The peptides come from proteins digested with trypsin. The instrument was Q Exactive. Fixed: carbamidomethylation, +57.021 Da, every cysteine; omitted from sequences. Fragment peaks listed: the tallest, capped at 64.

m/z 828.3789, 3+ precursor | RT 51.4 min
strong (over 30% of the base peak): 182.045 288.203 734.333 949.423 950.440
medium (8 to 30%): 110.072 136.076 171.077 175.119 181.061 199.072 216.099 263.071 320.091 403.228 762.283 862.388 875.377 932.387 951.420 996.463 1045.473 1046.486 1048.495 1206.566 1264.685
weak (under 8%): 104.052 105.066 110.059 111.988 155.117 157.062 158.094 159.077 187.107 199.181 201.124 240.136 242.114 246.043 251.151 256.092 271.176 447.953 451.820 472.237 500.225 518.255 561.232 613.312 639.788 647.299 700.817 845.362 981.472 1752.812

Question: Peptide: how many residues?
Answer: 23 residues.

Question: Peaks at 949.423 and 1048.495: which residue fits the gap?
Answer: For a gap of 99.072, the match is valine (V), with residue mass 99.068.

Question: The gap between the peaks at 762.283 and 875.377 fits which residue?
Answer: The match is leucine or isoleucine (L/I): gap 113.094, residue mass 113.084.

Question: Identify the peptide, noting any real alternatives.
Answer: DM(+15.99)GAAYHIGIMTGTVSQSEDDLR
Probability correct: 99%
Other contenders: nothing close

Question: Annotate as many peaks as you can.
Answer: y2+ 288.203, y8+ 949.423, y6+ 734.333, y1+ 175.119, b2+ 263.071, b9+ 932.387, immonium H 110.072, y9+ 1048.495, b3+ 320.091, y3+ 403.228, b2-CH4SO+ 199.072, int(SQ) 216.099, y11+ 1206.566, immonium Y 136.076, y7+ 862.388, b10+ 1045.473, b7+ 762.283, b8+ 875.377, immonium M 104.052, y7-NH3+ 845.362, y5+ 647.299, b6-CH4SO+ 561.232, int(TG) 159.077, y2-NH3+ 271.176, y4+ 518.255, int(TV) 201.124, int(VS) 187.107, b3-CH4SO+ 256.092, y1-NH3+ 158.094, int(HI) 251.151

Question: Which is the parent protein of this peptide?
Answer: Lipoprotein (TPE_2481, S6A1W7, Treponema pedis), residues 35 to 57.

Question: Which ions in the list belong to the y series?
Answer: y1, y2, y3, y4, y5, y6, y7, y8, y9 and y11.

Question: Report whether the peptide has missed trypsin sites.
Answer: Zero.

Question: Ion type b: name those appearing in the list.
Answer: b2, b3, b7, b8, b9 and b10.